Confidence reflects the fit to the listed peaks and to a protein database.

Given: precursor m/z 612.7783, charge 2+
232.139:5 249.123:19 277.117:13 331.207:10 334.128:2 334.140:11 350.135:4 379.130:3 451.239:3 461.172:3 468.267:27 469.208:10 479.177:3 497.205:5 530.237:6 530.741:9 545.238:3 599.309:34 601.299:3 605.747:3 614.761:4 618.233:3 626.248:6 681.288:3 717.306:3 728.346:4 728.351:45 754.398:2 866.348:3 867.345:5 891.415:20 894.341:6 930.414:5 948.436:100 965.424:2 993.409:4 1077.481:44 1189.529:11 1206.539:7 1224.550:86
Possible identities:
1. FEGYEMHVGR	0.99
Theoretical neutral mass: 1223.5393 Da; Matched intensity: 87%; Source protein: Cobyric acid synthase (cobQ, A0A0H3C8A6); Position in protein: 386-395; Species: Caulobacter vibrioides; Observed mass: 1223.542 Da; Order taken from the database: G9-R10
Ion assignments:
- y8, 948.436
- prec, 1224.550
- y6, 728.351
- y9, 1077.481
- y5, 599.309
- y4, 468.267
- y7, 891.415
- a2, 249.123
- b2, 277.117
- b3, 334.140
- a4, 469.208
- y3, 331.207
- y9-H2O²⁺, 530.237
- b7, 894.341
- b5, 626.248
- y2, 232.139
- b4, 497.205
- y8-H2O, 930.414
- b8, 993.409
- internal EGY, 350.135
- y4-NH3, 451.239
- internal EGYE, 479.177
- a7, 866.348
- a8, 965.424

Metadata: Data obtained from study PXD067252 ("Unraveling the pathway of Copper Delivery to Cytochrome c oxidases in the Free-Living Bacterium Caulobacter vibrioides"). Organism of origin: Caulobacter vibrioides NA1000. The sample: strain: NA1000; material: whole cells. Peptides were generated by digestion with trypsin. Tandem mass spectra were obtained on timsTOF Pro.